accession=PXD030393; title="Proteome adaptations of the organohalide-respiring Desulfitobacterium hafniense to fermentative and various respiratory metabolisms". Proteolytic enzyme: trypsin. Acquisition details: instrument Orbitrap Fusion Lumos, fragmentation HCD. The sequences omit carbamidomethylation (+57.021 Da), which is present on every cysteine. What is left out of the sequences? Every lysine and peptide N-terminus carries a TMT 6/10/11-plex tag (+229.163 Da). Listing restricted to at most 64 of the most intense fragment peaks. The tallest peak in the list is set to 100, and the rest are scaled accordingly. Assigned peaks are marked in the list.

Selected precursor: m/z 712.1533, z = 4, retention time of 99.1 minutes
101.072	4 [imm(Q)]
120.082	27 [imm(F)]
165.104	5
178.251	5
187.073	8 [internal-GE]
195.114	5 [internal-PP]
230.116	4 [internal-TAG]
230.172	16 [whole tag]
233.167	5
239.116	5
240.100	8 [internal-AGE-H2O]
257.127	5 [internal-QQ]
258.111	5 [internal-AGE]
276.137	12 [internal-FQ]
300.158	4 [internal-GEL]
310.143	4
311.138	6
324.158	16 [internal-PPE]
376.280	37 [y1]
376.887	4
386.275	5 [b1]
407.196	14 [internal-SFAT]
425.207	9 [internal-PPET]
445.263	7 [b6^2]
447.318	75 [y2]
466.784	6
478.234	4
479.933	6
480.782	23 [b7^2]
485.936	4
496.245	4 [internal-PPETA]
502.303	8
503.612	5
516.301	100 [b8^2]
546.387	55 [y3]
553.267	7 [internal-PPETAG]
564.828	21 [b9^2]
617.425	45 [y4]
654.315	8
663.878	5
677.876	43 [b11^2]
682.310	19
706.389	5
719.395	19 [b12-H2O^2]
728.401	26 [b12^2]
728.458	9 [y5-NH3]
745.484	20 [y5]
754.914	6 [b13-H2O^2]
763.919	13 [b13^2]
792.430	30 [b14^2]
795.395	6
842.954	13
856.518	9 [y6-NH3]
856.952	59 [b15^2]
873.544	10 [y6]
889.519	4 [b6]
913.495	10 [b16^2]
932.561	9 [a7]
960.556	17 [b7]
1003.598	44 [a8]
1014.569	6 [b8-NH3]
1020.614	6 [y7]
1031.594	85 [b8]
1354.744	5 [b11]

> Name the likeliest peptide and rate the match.
RPSFATAAPPETAGELFQQAVAK
Probability: 0.99
Next best: n/a

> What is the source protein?
D-aminoacyl-tRNA deacylase (dtd, B8FQT8), residues 90 to 112.

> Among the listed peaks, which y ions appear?
y1, y2, y3, y4, y5, y6 and y7.

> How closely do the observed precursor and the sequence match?
Compared with the calculated m/z (712.1458), the error amounts to +10.6 ppm.

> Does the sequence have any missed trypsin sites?
None.